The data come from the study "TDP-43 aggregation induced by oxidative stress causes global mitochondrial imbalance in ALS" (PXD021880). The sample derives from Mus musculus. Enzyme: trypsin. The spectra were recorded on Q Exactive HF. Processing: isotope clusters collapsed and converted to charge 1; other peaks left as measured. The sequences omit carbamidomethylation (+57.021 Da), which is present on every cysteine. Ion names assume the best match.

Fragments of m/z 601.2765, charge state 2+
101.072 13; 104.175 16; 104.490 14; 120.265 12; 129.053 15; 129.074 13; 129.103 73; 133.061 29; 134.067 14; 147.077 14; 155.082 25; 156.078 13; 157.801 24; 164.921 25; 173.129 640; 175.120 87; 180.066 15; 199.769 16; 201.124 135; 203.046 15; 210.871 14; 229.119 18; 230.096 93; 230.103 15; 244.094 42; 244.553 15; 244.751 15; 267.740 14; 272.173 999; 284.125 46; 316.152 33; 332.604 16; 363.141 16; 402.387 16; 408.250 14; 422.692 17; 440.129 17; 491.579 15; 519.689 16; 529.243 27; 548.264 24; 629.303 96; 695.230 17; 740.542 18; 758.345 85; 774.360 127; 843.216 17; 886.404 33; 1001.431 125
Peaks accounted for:
y2: 272.173
a2: 173.129
b2: 201.124
y8: 1001.431
y5: 629.303
y1: 175.120
y6: 758.345
int. DQ: 244.094
b3: 316.152
y7: 886.404
int. LD: 229.119
immonium Q: 101.072
Sequence: SLDQENQDPR
P(correct): 0.99
Modified residues: none | Chemical formula: C47H76N16O21 | Calculated mass: 1200.5371 Da | Backbone bonds with an ion: 6 of 9 | Species: Mus musculus | Precursor neutral mass: 1200.538 Da